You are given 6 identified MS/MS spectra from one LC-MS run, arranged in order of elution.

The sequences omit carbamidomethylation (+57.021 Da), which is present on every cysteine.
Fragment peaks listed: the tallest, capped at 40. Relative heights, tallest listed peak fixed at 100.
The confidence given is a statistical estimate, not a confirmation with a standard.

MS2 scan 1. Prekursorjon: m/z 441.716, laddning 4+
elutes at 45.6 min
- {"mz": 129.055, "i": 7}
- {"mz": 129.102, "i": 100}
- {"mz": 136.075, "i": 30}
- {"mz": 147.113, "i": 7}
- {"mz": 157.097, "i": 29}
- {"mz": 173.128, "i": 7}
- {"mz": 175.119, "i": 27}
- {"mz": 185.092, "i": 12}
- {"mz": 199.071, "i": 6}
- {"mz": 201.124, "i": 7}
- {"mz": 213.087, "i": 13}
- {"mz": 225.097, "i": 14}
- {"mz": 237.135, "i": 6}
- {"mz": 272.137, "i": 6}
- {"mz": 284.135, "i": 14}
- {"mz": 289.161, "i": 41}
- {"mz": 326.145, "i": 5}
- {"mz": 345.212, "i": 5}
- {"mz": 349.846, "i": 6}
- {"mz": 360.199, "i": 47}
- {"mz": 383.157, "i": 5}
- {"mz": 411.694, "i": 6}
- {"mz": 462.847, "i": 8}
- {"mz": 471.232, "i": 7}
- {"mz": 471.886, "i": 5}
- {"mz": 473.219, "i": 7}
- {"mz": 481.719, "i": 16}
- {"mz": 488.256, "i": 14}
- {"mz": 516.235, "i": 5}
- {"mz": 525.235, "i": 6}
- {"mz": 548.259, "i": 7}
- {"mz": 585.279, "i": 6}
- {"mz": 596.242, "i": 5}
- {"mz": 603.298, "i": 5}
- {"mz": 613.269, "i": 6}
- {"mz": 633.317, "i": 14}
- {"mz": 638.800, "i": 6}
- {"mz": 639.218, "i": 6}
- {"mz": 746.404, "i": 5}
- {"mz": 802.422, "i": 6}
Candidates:
1) SPDTVTSHHSLNQANR: highly likely
Peak identities:
- 175.119: y1
- 289.161: y2
- 360.199: y3
- 488.256: y4
- 802.422: y7
- 185.092: b2
- 481.719: b9++
- 525.235: b10++
- 638.800: b12++
- 272.137: y2-NH3
- 471.232: y4-NH3
- 383.157: b4-H2O
- 516.235: b10-H2O++
- 157.097: a2
- 173.128: int. TV-CO
- 201.124: int. TV
- 213.087: int. PD
- 225.097: int. SH
- 326.145: int. TSH

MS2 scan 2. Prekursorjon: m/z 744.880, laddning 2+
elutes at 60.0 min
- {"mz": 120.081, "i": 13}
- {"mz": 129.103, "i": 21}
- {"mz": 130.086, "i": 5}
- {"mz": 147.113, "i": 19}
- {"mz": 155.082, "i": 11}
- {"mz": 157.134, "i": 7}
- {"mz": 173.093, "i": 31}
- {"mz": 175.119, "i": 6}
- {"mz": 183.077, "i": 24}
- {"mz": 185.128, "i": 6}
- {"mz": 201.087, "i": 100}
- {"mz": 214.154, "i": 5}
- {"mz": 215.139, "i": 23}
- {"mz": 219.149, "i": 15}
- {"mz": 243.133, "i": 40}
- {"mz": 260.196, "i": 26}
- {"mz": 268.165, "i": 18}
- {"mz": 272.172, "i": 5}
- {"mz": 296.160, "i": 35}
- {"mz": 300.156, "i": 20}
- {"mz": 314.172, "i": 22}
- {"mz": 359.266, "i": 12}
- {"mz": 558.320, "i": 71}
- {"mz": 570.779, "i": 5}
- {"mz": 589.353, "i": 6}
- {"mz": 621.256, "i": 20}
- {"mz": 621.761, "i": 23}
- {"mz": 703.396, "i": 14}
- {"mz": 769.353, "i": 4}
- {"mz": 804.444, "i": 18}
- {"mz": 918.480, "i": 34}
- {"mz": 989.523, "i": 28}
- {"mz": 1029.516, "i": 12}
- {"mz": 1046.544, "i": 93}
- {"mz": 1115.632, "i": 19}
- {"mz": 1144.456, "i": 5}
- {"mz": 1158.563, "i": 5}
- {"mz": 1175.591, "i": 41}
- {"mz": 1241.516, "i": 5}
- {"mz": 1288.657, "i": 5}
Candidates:
1) EALEGANTNTEVLK: almost certain
Peak identities:
- 147.113: y1
- 260.196: y2
- 359.266: y3
- 589.353: y5
- 703.396: y6
- 804.444: y7
- 918.480: y8
- 989.523: y9
- 1046.544: y10
- 1175.591: y11
- 1288.657: y12
- 201.087: b2
- 314.172: b3
- 129.103: y1-H2O
- 130.086: y1-NH3
- 1029.516: y10-NH3
- 1158.563: y11-NH3
- 183.077: b2-H2O
- 296.160: b3-H2O
- 173.093: a2
- 157.134: int. AL-CO
- 185.128: int. AL
- 215.139: int. LE-CO
- 243.133: int. LE
- 300.156: int. LEG

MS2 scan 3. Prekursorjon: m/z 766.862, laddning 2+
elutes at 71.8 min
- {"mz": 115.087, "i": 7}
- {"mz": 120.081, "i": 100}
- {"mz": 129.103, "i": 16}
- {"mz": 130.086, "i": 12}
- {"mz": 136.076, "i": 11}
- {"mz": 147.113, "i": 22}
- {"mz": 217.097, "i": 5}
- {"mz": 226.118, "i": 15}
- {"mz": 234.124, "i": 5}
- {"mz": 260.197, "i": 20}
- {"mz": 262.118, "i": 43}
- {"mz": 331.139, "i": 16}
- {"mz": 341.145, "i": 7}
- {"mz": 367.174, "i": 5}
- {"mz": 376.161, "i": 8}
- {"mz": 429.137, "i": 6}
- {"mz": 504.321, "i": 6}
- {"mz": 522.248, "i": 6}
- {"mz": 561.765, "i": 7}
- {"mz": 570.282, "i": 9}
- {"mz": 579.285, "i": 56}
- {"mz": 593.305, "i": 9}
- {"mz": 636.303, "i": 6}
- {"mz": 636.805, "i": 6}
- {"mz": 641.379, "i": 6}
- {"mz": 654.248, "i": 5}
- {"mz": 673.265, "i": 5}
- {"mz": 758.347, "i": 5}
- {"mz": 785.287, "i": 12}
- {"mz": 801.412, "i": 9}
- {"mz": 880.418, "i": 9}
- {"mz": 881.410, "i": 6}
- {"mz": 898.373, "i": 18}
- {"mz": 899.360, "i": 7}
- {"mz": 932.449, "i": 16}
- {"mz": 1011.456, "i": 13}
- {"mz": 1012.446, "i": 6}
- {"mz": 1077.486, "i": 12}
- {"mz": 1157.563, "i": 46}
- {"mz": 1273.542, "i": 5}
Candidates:
1) GGFNPQMCHMIIK: almost certain
Peak identities:
- 147.113: y1
- 260.197: y2
- 504.321: y4
- 641.379: y5
- 801.412: y6
- 932.449: y7
- 1157.563: y9
- 579.285: y9++
- 636.303: y10++
- 262.118: b3
- 376.161: b4
- 129.103: y1-H2O
- 130.086: y1-NH3
- 522.248: y8-NH3++
- 234.124: a3
- 758.347: prec-NH3++
- 226.118: int. PQ
- 429.137: int. MCH
- 654.248: int. PQMCH
- 785.287: int. PQMCHM
- 120.081: Imm-F
- 636.805: y10++ isotope

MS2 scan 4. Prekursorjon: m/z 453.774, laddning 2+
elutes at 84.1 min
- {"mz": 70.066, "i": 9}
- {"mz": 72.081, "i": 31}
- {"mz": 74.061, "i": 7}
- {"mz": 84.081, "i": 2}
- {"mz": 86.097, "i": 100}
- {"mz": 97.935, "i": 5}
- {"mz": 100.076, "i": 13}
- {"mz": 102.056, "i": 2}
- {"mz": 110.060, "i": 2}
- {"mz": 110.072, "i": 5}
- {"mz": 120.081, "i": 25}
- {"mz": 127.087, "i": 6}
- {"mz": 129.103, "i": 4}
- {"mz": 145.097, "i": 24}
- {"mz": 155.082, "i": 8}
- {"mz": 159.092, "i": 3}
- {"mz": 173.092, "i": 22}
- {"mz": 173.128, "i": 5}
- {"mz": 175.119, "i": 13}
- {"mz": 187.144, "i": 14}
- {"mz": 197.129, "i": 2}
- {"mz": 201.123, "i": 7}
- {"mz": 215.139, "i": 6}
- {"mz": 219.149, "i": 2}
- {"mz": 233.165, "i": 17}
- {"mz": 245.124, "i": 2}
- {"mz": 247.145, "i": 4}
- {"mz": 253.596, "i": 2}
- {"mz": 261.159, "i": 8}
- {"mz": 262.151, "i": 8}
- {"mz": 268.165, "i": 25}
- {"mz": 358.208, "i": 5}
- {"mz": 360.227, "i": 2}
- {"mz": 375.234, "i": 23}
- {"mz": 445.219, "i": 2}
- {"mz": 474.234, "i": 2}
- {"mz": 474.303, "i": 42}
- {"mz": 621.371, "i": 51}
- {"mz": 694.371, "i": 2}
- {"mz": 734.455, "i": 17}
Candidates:
1) ATLFVLSR: almost certain
Peak identities:
- 175.119: y1
- 262.151: y2
- 375.234: y3
- 474.303: y4
- 621.371: y5
- 734.455: y6
- 173.092: b2
- 245.124: y2-NH3
- 358.208: y3-NH3
- 155.082: b2-H2O
- 268.165: b3-H2O
- 145.097: a2
- 173.128: int. LS-CO
- 187.144: int. TL-CO
- 197.129: int. TL-H2O
- 201.123: int. LS
- 215.139: int. TL
- 219.149: int. FV-CO
- 233.165: int. LF-CO
- 247.145: int. FV
- 261.159: int. LF
- 360.227: int. LFV
- 72.081: Imm-V
- 74.061: Imm-T
- 86.097: Imm-L/I
- 120.081: Imm-F

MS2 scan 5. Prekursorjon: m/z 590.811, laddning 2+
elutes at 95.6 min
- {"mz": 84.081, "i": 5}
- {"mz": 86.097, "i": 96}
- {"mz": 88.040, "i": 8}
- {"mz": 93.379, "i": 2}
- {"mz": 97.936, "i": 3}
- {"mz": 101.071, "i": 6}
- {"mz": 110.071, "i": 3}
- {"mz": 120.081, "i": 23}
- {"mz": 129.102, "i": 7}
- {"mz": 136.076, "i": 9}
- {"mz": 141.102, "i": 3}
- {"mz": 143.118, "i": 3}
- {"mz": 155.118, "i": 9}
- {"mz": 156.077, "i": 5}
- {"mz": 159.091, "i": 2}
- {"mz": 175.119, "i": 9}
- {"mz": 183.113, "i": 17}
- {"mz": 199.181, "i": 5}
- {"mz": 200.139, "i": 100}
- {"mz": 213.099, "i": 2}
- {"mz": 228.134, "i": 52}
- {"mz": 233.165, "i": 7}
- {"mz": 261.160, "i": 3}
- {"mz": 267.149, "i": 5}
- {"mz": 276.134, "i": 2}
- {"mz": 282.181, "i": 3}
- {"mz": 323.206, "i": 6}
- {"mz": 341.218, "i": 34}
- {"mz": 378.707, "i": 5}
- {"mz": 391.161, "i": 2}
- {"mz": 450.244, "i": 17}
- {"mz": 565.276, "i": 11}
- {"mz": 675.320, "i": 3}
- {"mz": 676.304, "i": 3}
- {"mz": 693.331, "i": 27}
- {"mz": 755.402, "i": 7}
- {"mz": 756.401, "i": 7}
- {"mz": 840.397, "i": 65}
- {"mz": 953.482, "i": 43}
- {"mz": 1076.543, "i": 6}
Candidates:
1) NLLFQDFQR: almost certain
Peak identities:
- 175.119: y1
- 450.244: y3
- 565.276: y4
- 693.331: y5
- 840.397: y6
- 953.482: y7
- 228.134: b2
- 341.218: b3
- 675.320: y5-H2O
- 676.304: y5-NH3
- 323.206: b3-H2O
- 200.139: a2
- 233.165: int. LF-CO
- 261.160: int. LF
- 276.134: int. FQ
- 391.161: int. FQD
- 86.097: Imm-L/I
- 88.040: Imm-D
- 101.071: Imm-Q
- 120.081: Imm-F

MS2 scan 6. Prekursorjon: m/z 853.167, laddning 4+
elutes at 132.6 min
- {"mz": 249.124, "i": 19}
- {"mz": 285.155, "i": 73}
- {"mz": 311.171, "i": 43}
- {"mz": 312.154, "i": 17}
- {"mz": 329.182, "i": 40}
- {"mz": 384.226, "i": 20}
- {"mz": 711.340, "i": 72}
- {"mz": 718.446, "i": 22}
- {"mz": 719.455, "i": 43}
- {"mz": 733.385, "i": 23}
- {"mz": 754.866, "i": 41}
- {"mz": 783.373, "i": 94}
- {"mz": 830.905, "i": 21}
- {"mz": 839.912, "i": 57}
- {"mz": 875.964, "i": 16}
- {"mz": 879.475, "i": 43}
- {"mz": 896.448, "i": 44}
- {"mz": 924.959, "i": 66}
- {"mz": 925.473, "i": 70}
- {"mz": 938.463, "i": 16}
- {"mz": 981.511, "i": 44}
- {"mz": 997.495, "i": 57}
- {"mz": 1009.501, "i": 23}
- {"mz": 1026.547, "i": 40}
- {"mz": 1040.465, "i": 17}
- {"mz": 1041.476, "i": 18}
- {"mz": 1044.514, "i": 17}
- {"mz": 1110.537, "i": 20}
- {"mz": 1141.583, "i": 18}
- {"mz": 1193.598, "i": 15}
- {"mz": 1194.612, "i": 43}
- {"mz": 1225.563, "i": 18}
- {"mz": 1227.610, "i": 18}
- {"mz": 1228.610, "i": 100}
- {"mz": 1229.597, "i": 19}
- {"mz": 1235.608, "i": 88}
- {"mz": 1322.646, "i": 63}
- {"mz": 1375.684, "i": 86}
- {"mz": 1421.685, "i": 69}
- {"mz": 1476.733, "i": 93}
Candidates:
1) SNQGNEELSVINYLGIIGSPVDATNMQDFKR: highly likely
Peak identities:
- 938.463: y7
- 1110.537: y9
- 1225.563: y10
- 1421.685: y12
- 711.340: y12++
- 754.866: y13++
- 783.373: y14++
- 839.912: y15++
- 896.448: y16++
- 924.959: y17++
- 981.511: y18++
- 830.905: y15-H2O++
- 1040.465: b10-H2O
- 312.154: int. PVD
- 1041.476: b10-H2O isotope

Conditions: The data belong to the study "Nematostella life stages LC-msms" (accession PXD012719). The sample was obtained from Nematostella vectensis. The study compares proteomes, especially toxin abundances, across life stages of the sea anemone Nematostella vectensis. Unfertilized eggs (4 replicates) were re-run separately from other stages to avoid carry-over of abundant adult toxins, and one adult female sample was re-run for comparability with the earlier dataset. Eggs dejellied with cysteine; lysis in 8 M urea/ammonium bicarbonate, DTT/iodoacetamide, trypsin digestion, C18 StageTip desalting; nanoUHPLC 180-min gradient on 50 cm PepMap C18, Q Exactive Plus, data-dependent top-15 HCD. The protease used was trypsin. Peptide fragmentation: HCD.